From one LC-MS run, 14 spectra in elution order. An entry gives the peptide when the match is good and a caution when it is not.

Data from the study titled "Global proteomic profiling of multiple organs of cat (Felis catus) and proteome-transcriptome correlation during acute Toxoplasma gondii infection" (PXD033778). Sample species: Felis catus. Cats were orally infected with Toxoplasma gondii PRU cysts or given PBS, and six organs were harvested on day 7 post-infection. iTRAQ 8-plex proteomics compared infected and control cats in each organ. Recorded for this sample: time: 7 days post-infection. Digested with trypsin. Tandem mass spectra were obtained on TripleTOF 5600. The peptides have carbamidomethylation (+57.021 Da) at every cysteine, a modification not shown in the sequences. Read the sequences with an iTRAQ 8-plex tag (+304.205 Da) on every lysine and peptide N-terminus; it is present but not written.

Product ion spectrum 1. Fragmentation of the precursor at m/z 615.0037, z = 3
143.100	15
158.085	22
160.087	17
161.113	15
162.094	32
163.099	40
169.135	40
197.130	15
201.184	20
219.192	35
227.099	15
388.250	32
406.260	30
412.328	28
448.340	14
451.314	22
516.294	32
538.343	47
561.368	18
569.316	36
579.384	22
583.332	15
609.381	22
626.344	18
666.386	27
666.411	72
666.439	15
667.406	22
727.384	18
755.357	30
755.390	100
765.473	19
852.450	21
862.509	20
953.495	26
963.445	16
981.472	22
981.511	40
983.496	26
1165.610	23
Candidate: TYGEPEPVGASK, 99%
Formula: C68[13C]14H131N19[15N]2O26
Theoretical neutral mass: 1841.9985 Da
Error: -5.0 ppm
Explained intensity: 41%
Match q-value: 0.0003
Peaks accounted for:
mz,ion
406.26,b1
451.31,y1
538.34,y2
569.32,b2
609.38,y3
626.34,b3
666.41,y4
727.38,a4
755.39,b4
765.47,y5
852.45,b5
862.51,y6
981.47,b6

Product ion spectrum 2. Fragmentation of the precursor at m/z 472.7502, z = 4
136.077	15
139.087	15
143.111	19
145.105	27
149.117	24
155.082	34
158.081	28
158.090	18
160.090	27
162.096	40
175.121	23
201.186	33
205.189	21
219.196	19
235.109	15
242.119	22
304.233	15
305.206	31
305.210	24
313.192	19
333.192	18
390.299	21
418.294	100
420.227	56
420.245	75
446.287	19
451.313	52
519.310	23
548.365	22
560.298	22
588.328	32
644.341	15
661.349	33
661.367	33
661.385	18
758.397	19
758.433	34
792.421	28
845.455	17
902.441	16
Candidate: DVSADFEGQSPK, 90%
Formula: C68[13C]14H130N20[15N]2O28
Theoretical neutral mass: 1886.9835 Da
Error: -6.3 ppm
Explained intensity: 20%
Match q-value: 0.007
Peaks accounted for:
mz,ion
305.21,tag ion
420.25,b1
451.31,y1
519.31,b2
548.37,y2
588.33,b3-H2O

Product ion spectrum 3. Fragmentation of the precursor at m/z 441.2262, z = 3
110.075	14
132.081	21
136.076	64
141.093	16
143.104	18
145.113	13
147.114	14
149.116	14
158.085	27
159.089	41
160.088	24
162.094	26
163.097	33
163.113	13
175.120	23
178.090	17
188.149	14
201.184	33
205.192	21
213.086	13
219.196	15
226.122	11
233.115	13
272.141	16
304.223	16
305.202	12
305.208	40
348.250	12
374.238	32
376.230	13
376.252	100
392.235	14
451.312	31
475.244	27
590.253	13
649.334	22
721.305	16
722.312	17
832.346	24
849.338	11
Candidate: APQMDWNR, 95%
Formula: C50[13C]7H88N17[15N]O16S
Theoretical neutral mass: 1320.6552 Da
Error: +1.2 ppm
Explained intensity: 28%
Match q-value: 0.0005
Peaks accounted for:
mz,ion
159.09,imm W
175.12,y1
272.14,y2-NH3
348.25,a1
376.25,b1
475.24,y3
721.31,y5
832.35,y6-NH3

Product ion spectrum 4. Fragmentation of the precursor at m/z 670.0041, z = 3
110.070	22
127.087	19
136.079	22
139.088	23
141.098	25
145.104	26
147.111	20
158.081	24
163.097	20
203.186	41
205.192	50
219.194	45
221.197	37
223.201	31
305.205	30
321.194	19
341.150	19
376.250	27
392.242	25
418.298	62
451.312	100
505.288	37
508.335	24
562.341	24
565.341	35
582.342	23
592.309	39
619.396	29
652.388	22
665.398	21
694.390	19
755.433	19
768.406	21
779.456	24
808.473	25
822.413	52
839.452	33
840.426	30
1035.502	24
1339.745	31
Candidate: IM(+15.99)VDM(+15.99)LDSDGSGK, 90%
Formula: C69[13C]14H142N20[15N]2O30S2
Theoretical neutral mass: 2007.0114 Da
Error: -10.4 ppm
Explained intensity: 20%
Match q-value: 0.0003
Peaks accounted for:
mz,ion
418.30,b1
451.31,y1
508.34,y2
565.34,b2
652.39,y4

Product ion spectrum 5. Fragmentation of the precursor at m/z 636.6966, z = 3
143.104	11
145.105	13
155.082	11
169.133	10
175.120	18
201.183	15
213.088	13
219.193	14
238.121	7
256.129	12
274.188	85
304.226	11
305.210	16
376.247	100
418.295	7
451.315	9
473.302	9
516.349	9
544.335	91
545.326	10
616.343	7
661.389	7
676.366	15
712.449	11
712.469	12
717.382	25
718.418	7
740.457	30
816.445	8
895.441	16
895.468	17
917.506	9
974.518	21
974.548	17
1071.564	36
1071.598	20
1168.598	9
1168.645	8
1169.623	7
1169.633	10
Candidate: APAPVPPGTVTQVDVR, 99%
Formula: C78[13C]7H142N23[15N]O25
Theoretical neutral mass: 1907.0783 Da
Error: -5.4 ppm
Explained intensity: 65%
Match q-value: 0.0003
Peaks accounted for:
mz,ion
155.08,int(PG)
175.12,y1
256.13,int(PGT)
274.19,y2
305.21,tag ion
376.25,b1
473.30,b2
516.35,a3
544.34,b3
616.34,y5
717.38,y6
740.46,b5
816.45,y7
917.51,y8
974.52,y9
1071.56,y10
1168.65,y11

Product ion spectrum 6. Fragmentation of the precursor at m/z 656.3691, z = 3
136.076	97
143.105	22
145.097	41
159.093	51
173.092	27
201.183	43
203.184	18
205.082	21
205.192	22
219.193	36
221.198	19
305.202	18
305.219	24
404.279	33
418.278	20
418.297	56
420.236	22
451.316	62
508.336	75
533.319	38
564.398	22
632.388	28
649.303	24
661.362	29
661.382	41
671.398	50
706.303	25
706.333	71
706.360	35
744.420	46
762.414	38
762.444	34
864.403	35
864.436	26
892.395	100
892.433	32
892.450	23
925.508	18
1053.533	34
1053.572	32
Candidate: VVETQAQVDELK, 45%; alternatively GELGWLTHPYGK via the M+1 peak, 5%
Peaks accounted for for the first candidate:
mz,ion
404.28,b1
451.32,y1
564.40,y2
632.39,b3

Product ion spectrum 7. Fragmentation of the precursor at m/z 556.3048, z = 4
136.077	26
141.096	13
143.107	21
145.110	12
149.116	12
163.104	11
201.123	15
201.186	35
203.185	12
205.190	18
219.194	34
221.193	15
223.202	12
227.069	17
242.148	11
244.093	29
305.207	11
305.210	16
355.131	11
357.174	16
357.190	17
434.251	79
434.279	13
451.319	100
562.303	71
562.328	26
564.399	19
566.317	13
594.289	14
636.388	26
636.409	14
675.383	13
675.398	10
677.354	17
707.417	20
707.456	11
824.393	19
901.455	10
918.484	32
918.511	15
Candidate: EQLQDLQDQIAGQK, 90%
Formula: C81[13C]14H160N26[15N]2O32
Theoretical neutral mass: 2221.2164 Da
Error: -11.8 ppm
Explained intensity: 42%
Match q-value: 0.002
Peaks accounted for:
mz,ion
242.15,int(IAG)
305.21,tag ion
357.17,int(LQD)
434.25,b1
451.32,y1
562.30,b2
636.39,y3
675.40,b3
901.46,b5-NH3
918.48,b5

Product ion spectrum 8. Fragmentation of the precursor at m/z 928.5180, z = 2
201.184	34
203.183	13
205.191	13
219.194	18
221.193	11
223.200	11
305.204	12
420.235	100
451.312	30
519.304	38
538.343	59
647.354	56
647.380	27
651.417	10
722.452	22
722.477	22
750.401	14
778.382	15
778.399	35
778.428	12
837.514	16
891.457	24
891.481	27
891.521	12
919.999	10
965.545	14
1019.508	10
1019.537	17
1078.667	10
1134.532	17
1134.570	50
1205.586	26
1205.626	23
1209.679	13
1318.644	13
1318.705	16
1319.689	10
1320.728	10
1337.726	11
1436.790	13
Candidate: DVQMLQDAISK, 99%
Formula: C66[13C]14H138N20[15N]2O25S
Theoretical neutral mass: 1855.0335 Da
Error: -6.5 ppm
Explained intensity: 63%
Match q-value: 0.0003
Peaks accounted for:
mz,ion
420.24,b1
451.31,y1
519.30,b2
538.34,y2
647.35,b3
651.42,y3
722.48,y4
750.40,a4
778.40,b4
891.48,b5
920.00,precursor-NH3++
965.55,y6
1019.54,b6
1134.57,b7
1205.59,b8
1209.68,y8
1318.71,b9
1337.73,y9
1436.79,y10

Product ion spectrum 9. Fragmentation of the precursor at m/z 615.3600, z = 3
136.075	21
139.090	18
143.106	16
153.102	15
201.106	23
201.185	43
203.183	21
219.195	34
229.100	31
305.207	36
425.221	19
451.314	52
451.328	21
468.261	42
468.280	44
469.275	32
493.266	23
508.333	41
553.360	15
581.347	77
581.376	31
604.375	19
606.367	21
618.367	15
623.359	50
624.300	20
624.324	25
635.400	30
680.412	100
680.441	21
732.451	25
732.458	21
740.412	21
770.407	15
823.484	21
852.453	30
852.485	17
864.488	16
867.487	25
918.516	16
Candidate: YVDGLFLPPSK, 85%; alternatively YIVPMITVDGK, 10%
Formula: C74[13C]14H138N18[15N]2O22
Theoretical neutral mass: 1843.0705 Da
Error: -6.7 ppm
Explained intensity: 27%
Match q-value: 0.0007
Peaks accounted for for the first candidate:
mz,ion
136.08,imm Y
451.31,y1
468.28,b1
553.36,y7++
618.37,y3-NH3
635.40,y3
680.41,y10-NH3++
732.46,y4
852.49,b5

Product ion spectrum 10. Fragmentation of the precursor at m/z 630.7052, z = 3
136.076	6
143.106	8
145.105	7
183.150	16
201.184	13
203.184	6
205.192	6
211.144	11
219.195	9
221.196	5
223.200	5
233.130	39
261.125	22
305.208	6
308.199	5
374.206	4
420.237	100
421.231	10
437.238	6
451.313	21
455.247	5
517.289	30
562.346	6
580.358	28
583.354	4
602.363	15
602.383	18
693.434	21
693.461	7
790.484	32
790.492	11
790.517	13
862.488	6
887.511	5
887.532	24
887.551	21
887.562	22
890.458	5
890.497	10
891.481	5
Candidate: DPIPYLPPLEK, 99%
Formula: C76[13C]14H144N18[15N]2O23
Theoretical neutral mass: 1889.1124 Da
Error: -9.8 ppm
Explained intensity: 51%
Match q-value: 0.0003
Peaks accounted for:
mz,ion
136.08,imm Y
211.14,int(PI)
374.21,int(IPY)
420.24,b1
437.24,int(PPLE)
451.31,y1
517.29,b2
562.35,y2-H2O
580.36,y2
602.38,a3
693.43,y3
790.49,y4
862.49,a5
887.55,y5
890.50,b5

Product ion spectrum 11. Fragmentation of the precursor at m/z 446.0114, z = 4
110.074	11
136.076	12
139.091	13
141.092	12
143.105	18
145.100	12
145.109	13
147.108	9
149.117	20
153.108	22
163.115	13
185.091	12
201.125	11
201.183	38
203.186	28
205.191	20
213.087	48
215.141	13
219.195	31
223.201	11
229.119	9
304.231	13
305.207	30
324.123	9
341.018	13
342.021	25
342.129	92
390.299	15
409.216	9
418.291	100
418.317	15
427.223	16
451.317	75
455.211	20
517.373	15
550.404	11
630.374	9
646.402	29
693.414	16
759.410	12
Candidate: IPDEIIDMVK, 90%
Formula: C66[13C]14H137N17[15N]2O23S
Theoretical neutral mass: 1780.0266 Da
Error: -5.7 ppm
Explained intensity: 36%
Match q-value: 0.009
Peaks accounted for:
mz,ion
342.13,int(PDE)
390.30,a1
418.29,b1
451.32,y1
455.21,int(PDEI)
630.37,b3
759.41,b4

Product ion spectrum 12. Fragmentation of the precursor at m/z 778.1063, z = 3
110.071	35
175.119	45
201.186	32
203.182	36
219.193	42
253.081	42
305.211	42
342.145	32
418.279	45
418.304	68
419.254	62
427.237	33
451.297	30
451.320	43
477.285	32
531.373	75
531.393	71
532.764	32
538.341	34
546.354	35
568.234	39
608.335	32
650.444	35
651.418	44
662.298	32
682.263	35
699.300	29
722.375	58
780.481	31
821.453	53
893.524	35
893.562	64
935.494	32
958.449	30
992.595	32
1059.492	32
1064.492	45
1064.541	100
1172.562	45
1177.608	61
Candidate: LLPPDEENQVLELLIHR, 90%
Formula: C98[13C]7H174N27[15N]O31
Theoretical neutral mass: 2331.3105 Da
Error: -5.8 ppm
Explained intensity: 27%
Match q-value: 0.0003
Peaks accounted for:
mz,ion
110.07,imm H
175.12,y1
305.21,tag ion
418.30,b1
531.37,b2
538.34,y4
651.42,y5
682.26,int(PPDEEN)
780.48,y6
893.56,y7

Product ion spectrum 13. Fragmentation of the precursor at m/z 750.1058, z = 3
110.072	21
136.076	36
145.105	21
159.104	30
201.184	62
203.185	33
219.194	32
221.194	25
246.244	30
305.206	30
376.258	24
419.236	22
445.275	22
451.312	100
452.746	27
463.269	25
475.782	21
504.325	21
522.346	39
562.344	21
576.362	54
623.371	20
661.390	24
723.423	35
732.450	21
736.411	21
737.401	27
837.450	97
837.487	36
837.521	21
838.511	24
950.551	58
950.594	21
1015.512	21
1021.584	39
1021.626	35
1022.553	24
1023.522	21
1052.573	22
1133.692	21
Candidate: SALFNLALLYSQTAK, 99%
Formula: C90[13C]14H170N24[15N]2O28
Theoretical neutral mass: 2247.3088 Da
Error: -5.9 ppm
Explained intensity: 42%
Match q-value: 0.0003
Peaks accounted for:
mz,ion
136.08,imm Y
305.21,tag ion
445.28,b2-H2O
451.31,y1
463.27,b2
522.35,y2
576.36,b3
723.42,b4
837.45,b5
950.55,b6
1021.58,b7

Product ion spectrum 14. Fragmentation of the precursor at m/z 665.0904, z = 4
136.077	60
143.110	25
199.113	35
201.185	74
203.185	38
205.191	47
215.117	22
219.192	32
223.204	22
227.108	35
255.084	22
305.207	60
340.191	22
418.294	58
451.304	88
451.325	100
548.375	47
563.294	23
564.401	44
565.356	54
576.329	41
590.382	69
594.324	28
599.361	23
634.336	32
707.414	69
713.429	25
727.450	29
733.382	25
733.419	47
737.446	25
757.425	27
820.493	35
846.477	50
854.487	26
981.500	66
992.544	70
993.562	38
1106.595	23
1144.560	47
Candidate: ITAFEDYVQSMDVAAFNK, 90%
Formula: C106[13C]14H185N27[15N]2O36S
Theoretical neutral mass: 2656.3668 Da
Error: -12.9 ppm
Explained intensity: 30%
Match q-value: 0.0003
Peaks accounted for:
mz,ion
136.08,imm Y
418.29,b1
451.33,y1
565.36,y2
590.38,b3
737.45,b4
854.49,y5
981.50,b6
1144.56,b7